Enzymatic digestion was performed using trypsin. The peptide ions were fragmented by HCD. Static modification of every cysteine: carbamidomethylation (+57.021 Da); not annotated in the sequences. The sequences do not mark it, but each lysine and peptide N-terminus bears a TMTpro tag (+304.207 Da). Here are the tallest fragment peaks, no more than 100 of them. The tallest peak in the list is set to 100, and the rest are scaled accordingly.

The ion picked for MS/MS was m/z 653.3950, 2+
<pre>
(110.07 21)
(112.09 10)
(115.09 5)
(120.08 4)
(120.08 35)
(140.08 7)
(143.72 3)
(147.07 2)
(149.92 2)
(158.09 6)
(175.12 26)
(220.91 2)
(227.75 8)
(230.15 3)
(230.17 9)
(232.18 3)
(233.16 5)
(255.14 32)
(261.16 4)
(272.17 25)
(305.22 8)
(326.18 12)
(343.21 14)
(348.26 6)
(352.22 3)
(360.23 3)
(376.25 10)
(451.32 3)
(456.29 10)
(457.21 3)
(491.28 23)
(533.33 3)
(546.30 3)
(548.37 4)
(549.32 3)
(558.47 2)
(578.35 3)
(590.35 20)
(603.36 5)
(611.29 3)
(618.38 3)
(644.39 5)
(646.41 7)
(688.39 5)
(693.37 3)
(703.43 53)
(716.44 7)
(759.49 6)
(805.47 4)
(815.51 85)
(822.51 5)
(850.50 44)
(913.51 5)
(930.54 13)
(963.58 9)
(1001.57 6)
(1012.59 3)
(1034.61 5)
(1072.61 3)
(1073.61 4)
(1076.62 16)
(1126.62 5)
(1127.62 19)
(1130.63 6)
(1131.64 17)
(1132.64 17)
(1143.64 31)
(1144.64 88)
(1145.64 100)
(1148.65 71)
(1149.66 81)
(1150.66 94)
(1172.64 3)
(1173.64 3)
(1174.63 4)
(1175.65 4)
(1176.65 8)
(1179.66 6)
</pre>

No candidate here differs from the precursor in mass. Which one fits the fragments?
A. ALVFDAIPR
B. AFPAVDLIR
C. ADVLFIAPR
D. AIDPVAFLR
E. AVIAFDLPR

The answer is C. Number of matched b and y ions: 7 for A, 3 for B, 15 for C, 3 for D and 5 for E.

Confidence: very strong
Peak annotations: 112.09 (imm(R-NH3)); 120.08 (imm(F)); 158.09 (y1-NH3); 175.12 (y1); 255.14 (y2-NH3); 272.17 (y2); 305.22 (tag ion); 326.18 (y3-NH3); 343.21 (y3); 348.26 (a1); 360.23 (VLF internal); 376.25 (b1); 456.29 (y4); 491.28 (b2); 590.35 (b3); 603.36 (y5); 644.39 (precursor-H2O^2); 703.43 (b4); 716.44 (y6); 815.51 (y7); 822.51 (a5); 850.50 (b5); 913.51 (y8-NH3); 930.54 (y8); 963.58 (b6); 1034.61 (b7)